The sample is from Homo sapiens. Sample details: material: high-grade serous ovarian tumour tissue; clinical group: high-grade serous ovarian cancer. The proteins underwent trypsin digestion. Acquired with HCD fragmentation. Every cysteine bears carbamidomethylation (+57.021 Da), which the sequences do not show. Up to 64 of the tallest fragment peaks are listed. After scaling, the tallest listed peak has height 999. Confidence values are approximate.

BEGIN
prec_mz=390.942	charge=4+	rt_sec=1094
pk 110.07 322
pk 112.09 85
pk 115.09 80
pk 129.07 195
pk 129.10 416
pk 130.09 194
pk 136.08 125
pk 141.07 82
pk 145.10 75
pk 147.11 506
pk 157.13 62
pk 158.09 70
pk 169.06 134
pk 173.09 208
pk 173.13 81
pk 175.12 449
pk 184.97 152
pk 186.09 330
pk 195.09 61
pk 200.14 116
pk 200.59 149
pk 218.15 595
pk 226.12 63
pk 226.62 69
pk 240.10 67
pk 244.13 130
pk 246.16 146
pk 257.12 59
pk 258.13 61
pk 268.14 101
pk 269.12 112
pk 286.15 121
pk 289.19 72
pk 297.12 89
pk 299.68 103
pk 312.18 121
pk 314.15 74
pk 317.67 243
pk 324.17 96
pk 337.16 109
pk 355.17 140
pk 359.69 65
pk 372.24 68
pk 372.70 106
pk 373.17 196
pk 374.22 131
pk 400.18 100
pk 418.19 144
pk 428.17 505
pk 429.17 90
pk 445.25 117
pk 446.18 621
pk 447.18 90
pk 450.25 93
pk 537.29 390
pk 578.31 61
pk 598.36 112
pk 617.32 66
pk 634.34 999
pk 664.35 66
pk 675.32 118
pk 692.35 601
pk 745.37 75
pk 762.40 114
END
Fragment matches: 175.12 (y1), 312.18 (y2), 537.29 (y4), 634.34 (y5), 317.67 (y5++), 762.40 (y6), 286.15 (b2), 446.18 (b3), 400.18 (b7++), 158.09 (y1-NH3), 617.32 (y5-NH3), 745.37 (y6-NH3), 268.14 (b2-H2O), 428.17 (b3-H2O), 418.19 (a3), 226.12 (internal PAG), 257.12 (internal AGQ), 110.07 (Imm-H), 112.09 (Imm-R-NH3)
Top candidate: ERCPAGQQPPQHR
Probability correct: 0.99
Alternative assignments: none
Modifications: only the fixed ones; Elemental formula: C63H101N25O20S; Theoretical neutral mass: 1559.7375 Da; Explained intensity: 41%; Backbone bonds with an ion: 7 of 12; Source protein: Neurabin-2 (PPP1R9B, Q96SB3); Protein's organism: Homo sapiens; Precursor neutral mass: 1559.739 Da; Residues the ladder does not order: E1-R2, P4-Q7, P10-Q11